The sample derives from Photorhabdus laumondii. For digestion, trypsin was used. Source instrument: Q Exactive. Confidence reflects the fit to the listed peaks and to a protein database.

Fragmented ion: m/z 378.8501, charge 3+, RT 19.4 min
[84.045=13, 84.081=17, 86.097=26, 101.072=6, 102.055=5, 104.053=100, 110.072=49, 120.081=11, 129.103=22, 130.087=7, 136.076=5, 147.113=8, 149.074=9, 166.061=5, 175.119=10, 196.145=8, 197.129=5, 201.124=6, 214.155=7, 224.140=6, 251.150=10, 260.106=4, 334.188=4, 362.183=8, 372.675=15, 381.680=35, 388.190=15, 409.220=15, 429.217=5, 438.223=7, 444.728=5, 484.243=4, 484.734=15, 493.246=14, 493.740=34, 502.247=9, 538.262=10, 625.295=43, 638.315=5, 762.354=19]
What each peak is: 84.05 imm(E-18), 86.10 imm(L/I), 101.07 imm(Q), 102.06 imm(E), 104.05 imm(M), 110.07 imm(H), 120.08 imm(F), 175.12 y(1), 251.15 int. LH, 260.11 b(2), 372.68 y(6)-18^2, 381.68 y(6)^2, 409.22 y(3), 429.22 y(7)-18^2, 438.22 y(7)^2, 493.25 y(8)-18^2, 493.74 y(8)-17^2, 502.25 y(8)^2, 538.26 y(4), 625.30 y(5), 762.35 y(6)
Peptide call: MQLHSESFR, probability 99%
Modified residues: none
Chemical formula: C48H75N15O15S
Theoretical neutral mass: 1133.5288 Da
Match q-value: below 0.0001
Neutral mass: 1133.528 Da
Residues whose order the peaks leave open: S7-F8